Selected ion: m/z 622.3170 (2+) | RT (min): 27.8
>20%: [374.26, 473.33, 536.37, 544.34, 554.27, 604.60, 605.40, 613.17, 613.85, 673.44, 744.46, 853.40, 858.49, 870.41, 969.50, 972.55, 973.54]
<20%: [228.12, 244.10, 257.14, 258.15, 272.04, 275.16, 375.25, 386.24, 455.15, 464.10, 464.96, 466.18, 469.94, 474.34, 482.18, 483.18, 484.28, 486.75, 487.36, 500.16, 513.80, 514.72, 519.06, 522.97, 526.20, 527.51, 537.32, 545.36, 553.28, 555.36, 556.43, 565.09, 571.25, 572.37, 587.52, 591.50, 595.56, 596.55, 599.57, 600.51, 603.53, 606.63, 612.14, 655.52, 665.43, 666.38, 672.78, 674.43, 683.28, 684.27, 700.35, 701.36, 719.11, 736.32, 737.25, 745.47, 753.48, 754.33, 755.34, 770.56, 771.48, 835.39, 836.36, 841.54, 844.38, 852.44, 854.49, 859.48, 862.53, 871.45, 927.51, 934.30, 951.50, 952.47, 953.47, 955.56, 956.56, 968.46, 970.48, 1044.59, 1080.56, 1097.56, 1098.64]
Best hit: DGVNNAEAVVQK (99%)
Monoisotopic mass: 1242.6204 Da | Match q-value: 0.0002 | Observed mass: 1242.619 Da | Order taken from the database: D1-G2
Peak annotations: y2 = 275.16, y3 = 374.26, y4 = 473.33, y5 = 544.34, y6 = 673.44, y7 = 744.46, y8 = 858.49, y9 = 972.55, y9²⁺ = 486.75, y10²⁺ = 536.37, b3 = 272.04, b4 = 386.24, b5 = 500.16, b6 = 571.25, b7 = 700.35, b8 = 771.48, b9 = 870.41, b10 = 969.50, b11 = 1097.56, y2-H2O = 257.14, y2-NH3 = 258.15, y8-NH3 = 841.54, y9-NH3 = 955.56, b5-H2O = 482.18, b5-NH3 = 483.18, b6-H2O = 553.28, b6-NH3 = 554.27, b7-NH3 = 683.28, b8-NH3 = 754.33, b9-H2O = 852.44, b9-NH3 = 853.40, b10-H2O = 951.50, b10-NH3 = 952.47, b11-NH3 = 1080.56, a3 = 244.10, prec-H2O²⁺ = 613.17, y3 isotope = 375.25, y4 isotope = 474.34, b5-NH3 isotope = 484.28, y5 isotope = 545.36, b6-NH3 isotope = 555.36, b6 isotope = 572.37, y6 isotope = 674.43, b7-NH3 isotope = 684.27, b7 isotope = 701.36, y7 isotope = 745.47, b8-NH3 isotope = 755.34, b9-NH3 isotope = 854.49, y8 isotope = 859.48, b9 isotope = 871.45, b10-NH3 isotope = 953.47, y9-NH3 isotope = 956.56, b10 isotope = 970.48, y9 isotope = 973.54, b11 isotope = 1098.64

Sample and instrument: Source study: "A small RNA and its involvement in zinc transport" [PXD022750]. Taxonomy: Haloferax volcanii. The study characterises the small RNA s479 of the halophilic archaeon Haloferax volcanii by comparing a s479 deletion strain with the wild type. Triplicate cultures of each strain were split into cytosolic and membrane fractions, and each fraction was analysed by label-free GeLC-MS/MS to find proteins under s479 control. Conditions of this sample: strain: H66; genotype: wild type; material: cells; extract: cytosolic fraction; medium: Hv-Ca medium with uracil; time: exponential phase (OD650 0.6-0.74). Protein digestion was performed with trypsin. The peptide ions were fragmented by CID; the mass spectrometer was LTQ Orbitrap Velos. Fragment tolerance: 0.5 m/z.